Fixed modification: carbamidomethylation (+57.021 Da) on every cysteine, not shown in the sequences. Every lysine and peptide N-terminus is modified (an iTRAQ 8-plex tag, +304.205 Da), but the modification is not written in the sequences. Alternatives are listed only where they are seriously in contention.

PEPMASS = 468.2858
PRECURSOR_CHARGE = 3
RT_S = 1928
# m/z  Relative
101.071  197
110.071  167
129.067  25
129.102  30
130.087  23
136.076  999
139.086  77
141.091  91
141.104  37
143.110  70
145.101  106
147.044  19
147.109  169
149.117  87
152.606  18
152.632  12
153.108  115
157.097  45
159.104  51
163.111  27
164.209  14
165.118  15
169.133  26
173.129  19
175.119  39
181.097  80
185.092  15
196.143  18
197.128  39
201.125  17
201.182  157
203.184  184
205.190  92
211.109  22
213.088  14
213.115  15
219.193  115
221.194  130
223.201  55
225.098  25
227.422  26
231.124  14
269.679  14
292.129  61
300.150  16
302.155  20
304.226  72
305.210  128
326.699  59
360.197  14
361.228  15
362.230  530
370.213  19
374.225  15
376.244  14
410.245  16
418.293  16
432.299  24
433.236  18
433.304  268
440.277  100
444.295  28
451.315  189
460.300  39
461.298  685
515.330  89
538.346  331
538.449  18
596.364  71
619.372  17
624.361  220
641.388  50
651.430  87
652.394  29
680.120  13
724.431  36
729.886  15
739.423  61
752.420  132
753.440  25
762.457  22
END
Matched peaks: y1 +K 451.32; y2 +S 538.35; y2²⁺ 269.68; y3 +I 651.43; b1 +G 362.23; b2 +V 461.30; b3 +Y 624.36; b4 +Q 752.42; y4-NH3 762.46; a2 433.30; a3 596.36; internal YQ 292.13; imm(Q) 101.07; imm(Y) 136.08; tag ion 305.21
Possible peptides:
1. GVYQISK (high, 95%)
Molecular formula: C50[13C]14H107N15[15N]2O17
Theoretical neutral mass: 1401.8441 Da
Precursor mass error: -6.1 ppm
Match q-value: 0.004

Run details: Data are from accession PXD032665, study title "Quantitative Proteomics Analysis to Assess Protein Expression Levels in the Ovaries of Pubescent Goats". The sample originates from Capra hircus. Experimental condition: strain: Anhui white goat; material: ovary; itraq mix: prepubertal and pubertal ovaries. Protease: trypsin. Spectrometer: Q Exactive HF.